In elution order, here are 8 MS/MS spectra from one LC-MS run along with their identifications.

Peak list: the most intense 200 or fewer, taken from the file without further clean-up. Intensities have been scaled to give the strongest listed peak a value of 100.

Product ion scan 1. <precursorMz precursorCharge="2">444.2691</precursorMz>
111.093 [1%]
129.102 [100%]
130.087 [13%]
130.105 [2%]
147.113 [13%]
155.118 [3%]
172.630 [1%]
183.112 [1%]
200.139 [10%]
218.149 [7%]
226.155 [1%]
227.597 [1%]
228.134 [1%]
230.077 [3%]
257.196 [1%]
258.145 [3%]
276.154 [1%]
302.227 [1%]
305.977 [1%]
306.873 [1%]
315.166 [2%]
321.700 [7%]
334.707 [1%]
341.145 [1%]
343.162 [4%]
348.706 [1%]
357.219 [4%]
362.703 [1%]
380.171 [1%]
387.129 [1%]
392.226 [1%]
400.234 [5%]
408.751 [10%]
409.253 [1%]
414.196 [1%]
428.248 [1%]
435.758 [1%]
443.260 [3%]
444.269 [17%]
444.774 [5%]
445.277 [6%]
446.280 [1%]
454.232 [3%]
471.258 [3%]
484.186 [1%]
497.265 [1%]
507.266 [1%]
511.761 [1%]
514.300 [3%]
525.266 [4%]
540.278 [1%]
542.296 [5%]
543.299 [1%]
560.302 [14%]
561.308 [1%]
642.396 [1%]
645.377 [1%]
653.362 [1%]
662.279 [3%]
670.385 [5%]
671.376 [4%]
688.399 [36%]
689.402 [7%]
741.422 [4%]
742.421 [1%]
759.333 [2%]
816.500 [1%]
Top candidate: AKKDNLAK - 98%
Mods: none
Share of listed intensity explained: 85%
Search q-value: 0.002
Protein's organism: Homo sapiens
Residues whose order the peaks leave open: D4-L6
Annotated peaks: {"129.102": "y1-H2O+", "688.399": "y6+", "444.269": "precursor++", "560.302": "y5+", "147.113": "y1+", "130.087": "y1-NH3+", "200.139": "b2+", "408.751": "y7++", "689.402": "y6+ isotope", "218.149": "y2+", "445.277": "precursor++ 2nd isotope", "670.385": "b6+", "444.774": "precursor++ isotope", "542.296": "y5-H2O+", "400.234": "y7-NH3++", "343.162": "int(DNL)", "741.422": "b7+", "671.376": "y6-NH3+", "230.077": "int(DN)", "471.258": "int(KDNL)", "130.105": "y1-H2O+ isotope", "228.134": "int(NL)", "183.112": "b2-NH3+", "414.196": "int(DNLA)", "409.253": "y7++ isotope", "561.308": "y5+ isotope", "653.362": "b6-NH3+", "816.500": "y7+", "642.396": "a6+", "435.758": "precursor-NH3++", "742.421": "b7+ isotope", "257.196": "int(KK)", "428.248": "y4-NH3+", "540.278": "b5-NH3+", "543.299": "y5-H2O+ isotope", "362.703": "b7-NH3++"}

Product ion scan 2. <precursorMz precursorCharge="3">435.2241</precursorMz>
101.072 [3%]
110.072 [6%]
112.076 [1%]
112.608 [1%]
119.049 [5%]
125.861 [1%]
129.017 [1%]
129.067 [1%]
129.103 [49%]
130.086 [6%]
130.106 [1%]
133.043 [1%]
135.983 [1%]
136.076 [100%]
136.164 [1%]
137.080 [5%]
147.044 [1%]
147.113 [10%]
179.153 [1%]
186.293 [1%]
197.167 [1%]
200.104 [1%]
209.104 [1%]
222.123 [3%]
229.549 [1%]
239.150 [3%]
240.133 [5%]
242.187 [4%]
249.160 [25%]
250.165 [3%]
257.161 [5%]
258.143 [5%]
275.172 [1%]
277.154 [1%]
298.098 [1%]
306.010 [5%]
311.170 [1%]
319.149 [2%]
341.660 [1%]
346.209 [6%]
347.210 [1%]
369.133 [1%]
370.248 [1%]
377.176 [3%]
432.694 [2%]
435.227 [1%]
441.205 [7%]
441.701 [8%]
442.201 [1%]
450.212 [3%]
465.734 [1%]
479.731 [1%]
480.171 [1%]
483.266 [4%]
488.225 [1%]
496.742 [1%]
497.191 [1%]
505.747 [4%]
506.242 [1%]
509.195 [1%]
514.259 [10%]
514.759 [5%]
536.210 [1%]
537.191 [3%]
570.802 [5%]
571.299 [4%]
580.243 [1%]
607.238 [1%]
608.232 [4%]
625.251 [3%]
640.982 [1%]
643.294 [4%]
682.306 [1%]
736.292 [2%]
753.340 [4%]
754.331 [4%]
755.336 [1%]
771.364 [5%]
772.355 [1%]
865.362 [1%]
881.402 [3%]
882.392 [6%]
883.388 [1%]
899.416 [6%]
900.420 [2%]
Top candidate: YLKQQC(cam)HAQK - 99%
Mods: carbamidomethylation on C6
Share of listed intensity explained: 80%
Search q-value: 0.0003
Protein's organism: Homo sapiens
Residues whose order the peaks leave open: none
Annotated peaks: {"136.076": "Y immonium", "129.103": "y1-H2O+", "249.160": "a2+", "147.113": "y1+", "514.259": "y8++", "441.701": "y7-NH3++", "899.416": "y7+", "882.392": "y7-NH3+", "110.072": "H immonium", "130.086": "y1-NH3+", "346.209": "y3+", "514.759": "y8++ isotope", "258.143": "y2-NH3+", "137.080": "Y immonium isotope", "570.802": "y9++", "771.364": "y6+", "257.161": "y2-H2O+", "242.187": "int(LK)", "571.299": "y9++ isotope", "643.294": "y5+", "754.331": "y6-NH3+", "483.266": "y4+", "505.747": "y8-NH3++", "450.212": "y7++", "101.072": "Q immonium", "250.165": "a2+ isotope", "900.420": "y7+ isotope", "275.172": "y2+", "435.227": "precursor+++", "506.242": "b8-H2O++", "277.154": "b2+", "442.201": "y7-NH3++ isotope", "298.098": "int(C(cam)H)", "497.191": "int(QC(cam)HA)", "883.388": "y7-NH3+ isotope", "133.043": "C(cam) immonium", "209.104": "int(HA)", "130.106": "y1-H2O+ isotope", "200.104": "int(AQ)", "479.731": "b7++", "369.133": "int(C(cam)HA)", "755.336": "y6-NH3+ isotope", "347.210": "y3+ isotope"}

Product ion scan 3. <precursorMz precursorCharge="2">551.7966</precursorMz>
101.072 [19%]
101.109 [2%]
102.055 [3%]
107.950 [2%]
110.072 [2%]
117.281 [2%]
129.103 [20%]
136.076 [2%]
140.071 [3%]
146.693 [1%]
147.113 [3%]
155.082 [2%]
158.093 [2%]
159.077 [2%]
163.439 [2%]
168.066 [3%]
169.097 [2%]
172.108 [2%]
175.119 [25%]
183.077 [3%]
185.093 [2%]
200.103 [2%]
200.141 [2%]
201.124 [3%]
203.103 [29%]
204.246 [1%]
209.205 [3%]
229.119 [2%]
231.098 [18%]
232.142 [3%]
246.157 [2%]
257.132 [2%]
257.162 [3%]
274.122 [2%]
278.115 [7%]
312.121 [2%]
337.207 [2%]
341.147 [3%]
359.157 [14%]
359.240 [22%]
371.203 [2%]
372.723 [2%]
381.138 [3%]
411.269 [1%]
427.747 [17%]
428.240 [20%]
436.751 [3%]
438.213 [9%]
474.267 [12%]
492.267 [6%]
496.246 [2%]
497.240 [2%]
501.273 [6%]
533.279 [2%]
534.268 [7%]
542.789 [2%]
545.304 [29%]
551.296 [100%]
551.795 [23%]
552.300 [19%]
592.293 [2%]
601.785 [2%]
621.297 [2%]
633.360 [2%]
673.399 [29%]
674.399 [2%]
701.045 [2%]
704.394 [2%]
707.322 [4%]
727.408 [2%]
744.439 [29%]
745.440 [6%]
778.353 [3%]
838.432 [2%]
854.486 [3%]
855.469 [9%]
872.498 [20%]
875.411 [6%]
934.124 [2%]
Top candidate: TEQAKADLAR - 99%
Mods: none
Share of listed intensity explained: 63%
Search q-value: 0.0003
Protein's organism: Homo sapiens
Residues whose order the peaks leave open: none
Annotated peaks: {"744.439": "y7+", "203.103": "a2+", "545.304": "y5+", "673.399": "y6+", "175.119": "y1+", "551.795": "precursor++", "359.240": "y3+", "872.498": "y8+", "428.240": "y8-NH3++", "552.300": "precursor++ isotope", "101.072": "Q immonium", "231.098": "b2+", "427.747": "y8-H2O++", "359.157": "b3+", "474.267": "y4+", "855.469": "y8-NH3+", "492.267": "y9-H2O++", "745.440": "y7+ isotope", "501.273": "y9++", "201.124": "int(DL-CO)", "341.147": "b3-H2O+", "102.055": "E immonium", "436.751": "y8++", "854.486": "y8-H2O+", "337.207": "y6++", "172.108": "int(QA-CO)", "200.141": "int(AK)", "372.723": "y7++", "158.093": "y1-NH3+", "674.399": "y6+ isotope", "229.119": "int(DL)", "246.157": "y2+", "542.789": "precursor-H2O++", "727.408": "y7-NH3+", "200.103": "int(QA)", "101.109": "K immonium"}

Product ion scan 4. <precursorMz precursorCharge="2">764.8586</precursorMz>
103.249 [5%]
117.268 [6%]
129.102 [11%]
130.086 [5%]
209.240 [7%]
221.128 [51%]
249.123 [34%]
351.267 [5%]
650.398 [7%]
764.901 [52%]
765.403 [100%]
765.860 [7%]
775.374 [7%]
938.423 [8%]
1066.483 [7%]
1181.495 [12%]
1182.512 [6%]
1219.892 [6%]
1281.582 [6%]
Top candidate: TFVDQYGQRDDGK - 90%
Mods: none
Share of listed intensity explained: 39%
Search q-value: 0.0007
Protein's organism: Homo sapiens
Residues whose order the peaks leave open: T1-F2, G7-K13
Annotated peaks: {"221.128": "a2+", "249.123": "b2+", "1181.495": "y10+", "129.102": "y1-H2O+", "938.423": "y8+", "775.374": "y7+", "1066.483": "y9+", "130.086": "y1-NH3+"}

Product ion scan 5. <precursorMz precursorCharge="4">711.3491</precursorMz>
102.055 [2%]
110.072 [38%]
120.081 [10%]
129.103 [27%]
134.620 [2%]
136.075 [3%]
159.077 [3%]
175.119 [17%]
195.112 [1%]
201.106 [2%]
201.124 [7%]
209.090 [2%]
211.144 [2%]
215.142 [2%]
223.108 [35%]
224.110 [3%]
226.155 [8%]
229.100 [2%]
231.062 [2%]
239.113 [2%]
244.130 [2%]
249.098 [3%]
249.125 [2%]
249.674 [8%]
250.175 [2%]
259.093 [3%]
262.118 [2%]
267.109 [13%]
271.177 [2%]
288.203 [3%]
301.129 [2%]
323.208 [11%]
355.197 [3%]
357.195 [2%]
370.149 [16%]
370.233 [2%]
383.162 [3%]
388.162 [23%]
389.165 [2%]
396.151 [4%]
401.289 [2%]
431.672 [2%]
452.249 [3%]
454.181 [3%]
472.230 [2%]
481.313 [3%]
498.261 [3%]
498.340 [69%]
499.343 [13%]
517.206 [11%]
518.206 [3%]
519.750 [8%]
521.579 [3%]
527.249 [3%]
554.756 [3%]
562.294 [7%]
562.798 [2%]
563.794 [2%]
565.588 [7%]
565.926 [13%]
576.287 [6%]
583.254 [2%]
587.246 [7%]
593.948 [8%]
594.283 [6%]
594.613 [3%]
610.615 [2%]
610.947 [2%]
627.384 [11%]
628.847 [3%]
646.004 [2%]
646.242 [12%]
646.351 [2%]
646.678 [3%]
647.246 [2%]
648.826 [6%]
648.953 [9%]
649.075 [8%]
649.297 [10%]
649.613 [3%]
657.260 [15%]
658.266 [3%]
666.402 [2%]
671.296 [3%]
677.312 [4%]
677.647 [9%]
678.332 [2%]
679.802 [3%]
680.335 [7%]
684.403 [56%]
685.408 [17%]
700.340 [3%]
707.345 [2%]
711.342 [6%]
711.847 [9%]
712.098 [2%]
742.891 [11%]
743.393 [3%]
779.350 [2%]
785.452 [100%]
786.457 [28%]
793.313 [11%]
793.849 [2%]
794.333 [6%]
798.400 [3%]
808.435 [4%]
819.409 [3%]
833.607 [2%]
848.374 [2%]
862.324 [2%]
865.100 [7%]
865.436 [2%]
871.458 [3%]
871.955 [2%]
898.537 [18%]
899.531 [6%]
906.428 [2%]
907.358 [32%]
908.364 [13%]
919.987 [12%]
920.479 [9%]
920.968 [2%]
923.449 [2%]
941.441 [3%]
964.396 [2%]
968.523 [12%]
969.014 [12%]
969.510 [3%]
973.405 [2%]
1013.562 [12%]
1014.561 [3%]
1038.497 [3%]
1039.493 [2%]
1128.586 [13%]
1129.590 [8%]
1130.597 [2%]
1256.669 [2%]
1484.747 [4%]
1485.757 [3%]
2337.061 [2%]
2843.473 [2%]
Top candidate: SYHEEFNPPKEPMKDDITGEPLIR - 99%
Mods: none
Share of listed intensity explained: 72%
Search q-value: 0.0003
Protein's organism: Homo sapiens
Residues whose order the peaks leave open: S1-Y2, K10-E11, P12-M13
Annotated peaks: {"785.452": "y7+", "498.340": "y4+", "684.403": "y6+", "110.072": "H immonium", "223.108": "a2+", "907.358": "b7+", "786.457": "y7+ isotope", "388.162": "b3+", "898.537": "y8+", "175.119": "y1+", "685.408": "y6+ isotope", "370.149": "b3-H2O+", "267.109": "int(HE)", "499.343": "y4+ isotope", "908.364": "b7+ isotope", "1128.586": "y10+", "968.523": "y17++", "646.242": "b5+", "1013.562": "y9+", "919.987": "y16++", "742.891": "y13++", "517.206": "b4+", "323.208": "int(PPK)", "793.313": "b6+", "627.384": "y5+", "120.081": "F immonium", "648.953": "b16+++", "649.075": "y22++++ isotope", "226.155": "int(PK)", "1129.590": "y10+ isotope", "249.674": "y4++", "587.246": "int(PMKDD)", "648.826": "y22++++", "396.151": "int(HEE)", "452.249": "int(PPKE)", "481.313": "y4-NH3+", "1014.561": "y9+ isotope", "518.206": "b4+ isotope", "743.393": "y13++ isotope", "871.458": "y15++", "249.098": "int(HE-H2O)", "454.181": "b7++", "679.802": "b11++", "259.093": "int(EE)", "798.400": "y14-H2O++", "628.847": "y11++", "136.075": "Y immonium", "671.296": "b11-NH3++", "355.197": "int(PKE)", "288.203": "y2+", "159.077": "int(TG)", "224.110": "a2+ isotope", "211.144": "int(PL)", "401.289": "y3+", "271.177": "y2-NH3+", "102.055": "E immonium", "301.129": "int(YH)", "647.246": "b5+ isotope", "666.402": "y6-H2O+", "231.062": "int(DD)", "262.118": "int(FN)", "389.165": "b3+ isotope", "610.947": "b15+++ isotope", "793.849": "b13++", "201.106": "int(PM-CO)", "1256.669": "y11+", "357.195": "int(PMK)", "244.130": "int(KD)", "646.004": "y17+++", "1130.597": "y10+ 2nd isotope", "871.955": "y15++ isotope", "250.175": "y4++ isotope", "239.113": "int(HE-CO)", "610.615": "b15+++", "229.100": "int(PM)", "195.112": "int(PP)"}

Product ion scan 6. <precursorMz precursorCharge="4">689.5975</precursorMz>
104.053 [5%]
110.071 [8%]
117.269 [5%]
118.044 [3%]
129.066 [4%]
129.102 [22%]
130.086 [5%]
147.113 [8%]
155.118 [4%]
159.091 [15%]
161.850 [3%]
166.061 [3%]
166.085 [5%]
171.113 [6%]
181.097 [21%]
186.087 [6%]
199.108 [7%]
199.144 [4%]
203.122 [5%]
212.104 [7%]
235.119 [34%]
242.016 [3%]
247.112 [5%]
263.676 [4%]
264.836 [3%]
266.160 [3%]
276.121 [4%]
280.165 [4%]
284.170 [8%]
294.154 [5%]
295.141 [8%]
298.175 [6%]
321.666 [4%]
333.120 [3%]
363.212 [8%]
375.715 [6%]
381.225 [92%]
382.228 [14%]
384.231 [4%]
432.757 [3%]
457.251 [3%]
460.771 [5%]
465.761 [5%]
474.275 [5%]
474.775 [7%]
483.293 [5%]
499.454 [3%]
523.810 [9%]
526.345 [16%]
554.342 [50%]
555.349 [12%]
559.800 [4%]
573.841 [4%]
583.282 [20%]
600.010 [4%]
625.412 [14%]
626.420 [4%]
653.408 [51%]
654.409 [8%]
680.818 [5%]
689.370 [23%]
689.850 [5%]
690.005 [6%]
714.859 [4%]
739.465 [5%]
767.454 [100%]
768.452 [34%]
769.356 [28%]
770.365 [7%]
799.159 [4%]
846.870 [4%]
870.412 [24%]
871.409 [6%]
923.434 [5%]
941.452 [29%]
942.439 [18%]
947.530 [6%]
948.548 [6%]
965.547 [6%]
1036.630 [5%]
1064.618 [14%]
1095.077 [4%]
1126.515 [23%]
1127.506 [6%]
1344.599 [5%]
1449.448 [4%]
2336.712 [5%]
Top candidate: IRVNAVNPTVVM(ox)TSMGQATWSDPHK - 95%
Mods: oxidation on M12
Share of listed intensity explained: 81%
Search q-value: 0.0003
Protein's organism: Homo sapiens
Residues whose order the peaks leave open: I1-A5, V11-T13, S14-M15, G16-Q17
Annotated peaks: {"767.454": "b7+", "381.225": "y3+", "653.408": "b6+", "554.342": "b5+", "768.452": "b7+ isotope", "235.119": "int(PH)", "941.452": "y8+", "769.356": "y6+", "870.412": "y7+", "1126.515": "y10+", "129.102": "y1-H2O+", "181.097": "int(PT-H2O)", "583.282": "y5+", "526.345": "a5+", "159.091": "W immonium", "382.228": "y3+ isotope", "625.412": "a6+", "1064.618": "b10+", "555.349": "b5+ isotope", "523.810": "b10-H2O++", "654.409": "b6+ isotope", "147.113": "y1+", "363.212": "y3-H2O+", "284.170": "y2+", "110.071": "H immonium", "474.775": "b9-NH3++", "199.108": "int(PT)", "770.365": "y6+ isotope", "212.104": "int(NP)", "871.409": "y7+ isotope", "947.530": "b9-H2O+", "298.175": "int(PTV)", "965.547": "b9+", "171.113": "int(AV)", "375.715": "b7-NH3++", "186.087": "int(NA)", "923.434": "y8-H2O+", "104.053": "M immonium", "1036.630": "a10+", "474.275": "b9-H2O++", "1344.599": "y12+", "130.086": "y1-NH3+", "247.112": "int(VM(ox))", "166.085": "y4+++", "573.841": "b11-NH3++", "280.165": "int(PTV-H2O)", "384.231": "b7++", "199.144": "int(VV)", "626.420": "a6+ isotope", "432.757": "b8++", "266.160": "y2-H2O+"}

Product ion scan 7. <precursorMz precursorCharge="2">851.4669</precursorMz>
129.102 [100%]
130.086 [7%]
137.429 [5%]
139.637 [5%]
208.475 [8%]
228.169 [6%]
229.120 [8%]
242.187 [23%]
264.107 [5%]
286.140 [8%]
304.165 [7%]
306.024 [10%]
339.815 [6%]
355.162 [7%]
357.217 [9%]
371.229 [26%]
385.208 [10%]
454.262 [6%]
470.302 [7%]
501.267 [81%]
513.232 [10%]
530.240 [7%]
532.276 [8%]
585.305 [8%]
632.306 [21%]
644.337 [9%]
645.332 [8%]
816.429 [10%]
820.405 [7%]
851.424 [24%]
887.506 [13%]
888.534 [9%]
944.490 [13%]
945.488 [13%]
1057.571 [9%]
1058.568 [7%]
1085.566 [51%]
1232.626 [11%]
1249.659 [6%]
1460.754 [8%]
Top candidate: LKEVFPTAALMPGAEK - 90%
Mods: none
Share of listed intensity explained: 62%
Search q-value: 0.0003
Protein's organism: Homo sapiens
Residues whose order the peaks leave open: L1-K2, P6-A8, A9-L10, P12-K16
Annotated peaks: {"129.102": "y1-H2O+", "501.267": "y5+", "1085.566": "y11+", "371.229": "b3+", "242.187": "b2+", "632.306": "y6+", "1232.626": "y12+", "816.429": "y8+", "585.305": "int(PTAALM)", "1460.754": "y14+", "229.120": "int(EV)", "355.162": "int(PGAE)", "470.302": "b4+", "130.086": "y1-NH3+"}

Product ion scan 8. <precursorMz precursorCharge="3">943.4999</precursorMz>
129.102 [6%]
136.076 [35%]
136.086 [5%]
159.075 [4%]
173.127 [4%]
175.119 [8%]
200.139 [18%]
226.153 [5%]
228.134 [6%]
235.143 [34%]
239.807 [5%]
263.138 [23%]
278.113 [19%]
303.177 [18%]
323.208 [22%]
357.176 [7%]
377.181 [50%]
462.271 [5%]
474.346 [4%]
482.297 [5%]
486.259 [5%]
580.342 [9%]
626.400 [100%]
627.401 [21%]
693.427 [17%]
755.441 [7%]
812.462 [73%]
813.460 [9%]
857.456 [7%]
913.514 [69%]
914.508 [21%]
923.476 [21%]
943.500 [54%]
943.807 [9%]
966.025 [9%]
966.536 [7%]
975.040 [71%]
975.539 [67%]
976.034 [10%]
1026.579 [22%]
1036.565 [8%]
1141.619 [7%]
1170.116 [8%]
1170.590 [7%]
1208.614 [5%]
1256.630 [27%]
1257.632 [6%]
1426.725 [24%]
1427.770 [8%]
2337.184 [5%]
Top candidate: VYNIEFNPPKTVGIDDLTGEPLIQR - 99%
Mods: none
Share of listed intensity explained: 82%
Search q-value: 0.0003
Protein's organism: Homo sapiens
Residues whose order the peaks leave open: V1-Y2, E5-N7, P8-I14, P21-I23
Annotated peaks: {"626.400": "y5+", "812.462": "y7+", "975.040": "y18++", "913.514": "y8+", "975.539": "y18++ isotope", "943.500": "precursor+++", "377.181": "b3+", "136.076": "Y immonium", "235.143": "a2+", "1256.630": "y11+", "263.138": "b2+", "1026.579": "y9+", "323.208": "int(PPK)", "627.401": "y5+ isotope", "278.113": "int(YN)", "303.177": "y2+", "200.139": "int(NI-CO)", "976.034": "y18++ 2nd isotope", "966.025": "y18-H2O++", "813.460": "y7+ isotope", "580.342": "int(PPKTVG)", "1170.116": "y21++", "175.119": "y1+", "755.441": "y6+", "357.176": "int(NIE)", "1141.619": "y10+", "228.134": "int(NI)", "1257.632": "y11+ isotope", "226.153": "int(PK)", "159.075": "int(TG)"}

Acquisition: Organism(s): Homo sapiens. Sample conditions: run type: fraction series; material: kidney cortex biopsy, pooled; fraction: gel slice 19. The enzyme used for digestion was trypsin. Spectra were acquired on Q Exactive HF.